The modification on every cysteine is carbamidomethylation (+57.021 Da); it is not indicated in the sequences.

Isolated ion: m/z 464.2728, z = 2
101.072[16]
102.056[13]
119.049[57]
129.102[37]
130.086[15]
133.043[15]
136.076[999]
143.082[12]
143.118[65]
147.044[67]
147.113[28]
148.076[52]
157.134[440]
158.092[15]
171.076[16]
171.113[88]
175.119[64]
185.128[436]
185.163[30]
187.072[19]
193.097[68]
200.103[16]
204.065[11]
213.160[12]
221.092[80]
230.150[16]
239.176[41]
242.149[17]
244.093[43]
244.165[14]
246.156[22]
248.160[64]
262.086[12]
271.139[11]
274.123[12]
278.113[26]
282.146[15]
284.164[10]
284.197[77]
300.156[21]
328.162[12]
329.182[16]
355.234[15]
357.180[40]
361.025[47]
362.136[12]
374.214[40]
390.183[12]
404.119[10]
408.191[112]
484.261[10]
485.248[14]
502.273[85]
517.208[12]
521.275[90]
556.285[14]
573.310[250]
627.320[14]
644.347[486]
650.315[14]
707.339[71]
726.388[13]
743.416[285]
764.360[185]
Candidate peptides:
* ALVAAQQAR: 99%
Mods: none | Theoretical neutral mass: 926.5298 Da | Mass error: +1.4 ppm | Backbone bonds with an ion: 7 of 8 | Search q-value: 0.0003 | Specificity: one end was not made by the enzyme
Ion assignments: Q immonium = 101.072, int AA = 143.082, int VA-CO = 143.118, a2 = 157.134, y1-NH3 = 158.092, int VA = 171.113, y1 = 175.119, b2 = 185.128, int LV-CO = 185.163, int AQ = 200.103, int LV = 213.160, int VAA = 242.149, y2 = 246.156, int AAQ = 271.139, b3 = 284.197, int AQQ = 328.162, b4 = 355.234, y3 = 374.214, y4-H2O = 484.261, y4-NH3 = 485.248, y4 = 502.273, y5-NH3 = 556.285, y5 = 573.310, y6-NH3 = 627.320, y6 = 644.347, y7-NH3 = 726.388, y7 = 743.416

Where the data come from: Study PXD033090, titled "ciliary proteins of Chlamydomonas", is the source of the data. Sample source (organism): Chlamydomonas reinhardtii. Conditions of this sample: strain: 21gr (CC-1690, mt+); genotype: wild type; material: cilia. Protease for the digest: trypsin. MS instrument: Q Exactive HF | fragmentation: HCD.